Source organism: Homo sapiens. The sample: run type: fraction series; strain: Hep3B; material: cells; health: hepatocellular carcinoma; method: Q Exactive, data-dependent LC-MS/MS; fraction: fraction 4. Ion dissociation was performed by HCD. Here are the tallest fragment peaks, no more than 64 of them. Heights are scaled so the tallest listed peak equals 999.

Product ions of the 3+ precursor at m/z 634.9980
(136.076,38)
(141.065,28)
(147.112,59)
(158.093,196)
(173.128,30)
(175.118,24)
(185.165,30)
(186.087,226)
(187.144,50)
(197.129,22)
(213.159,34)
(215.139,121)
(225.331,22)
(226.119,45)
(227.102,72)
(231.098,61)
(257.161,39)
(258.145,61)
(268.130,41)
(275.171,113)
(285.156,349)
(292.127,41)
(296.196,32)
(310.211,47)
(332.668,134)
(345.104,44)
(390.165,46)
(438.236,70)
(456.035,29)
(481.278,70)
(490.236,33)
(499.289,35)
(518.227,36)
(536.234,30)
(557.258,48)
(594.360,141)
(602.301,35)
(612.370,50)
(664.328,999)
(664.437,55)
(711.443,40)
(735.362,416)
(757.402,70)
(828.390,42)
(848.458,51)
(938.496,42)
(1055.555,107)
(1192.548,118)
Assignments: {"147.112": "y1 +K", "275.171": "y2 +Q", "438.236": "y3 +Y", "664.328": "y5 +PE", "332.668": "y5²⁺", "735.362": "y6 +A", "848.458": "y7 +L", "1192.548": "y10 +DDN", "186.087": "b2 +NA", "285.156": "b3 +V", "499.289": "b5 +LT", "612.370": "b6 +L", "711.443": "b7 +V", "258.145": "y2-NH3", "268.130": "b3-NH3", "481.278": "b5-H2O", "594.360": "b6-H2O", "158.093": "a2", "257.161": "a3", "185.165": "int VL-CO", "187.144": "int LT-CO", "197.129": "int LT-H2O", "213.159": "int VL", "215.139": "int LT", "227.102": "int PE", "292.127": "int YQ", "345.104": "int DDN", "390.165": "int PEY", "518.227": "int PEYQ", "136.076": "imm Y"}
Ranking:
1) NAVLTLVDDNLAPEYQK: 99%
PTMs: none; Precursor mass error: -0.7 ppm; Share of listed intensity explained: 83%; Backbone bonds with an ion: 11 of 16; Species: Homo sapiens; Measured neutral mass: 1901.972 Da; Order not shown by the fragments: N1-A2, L4-T5, D8-N10, P13-E14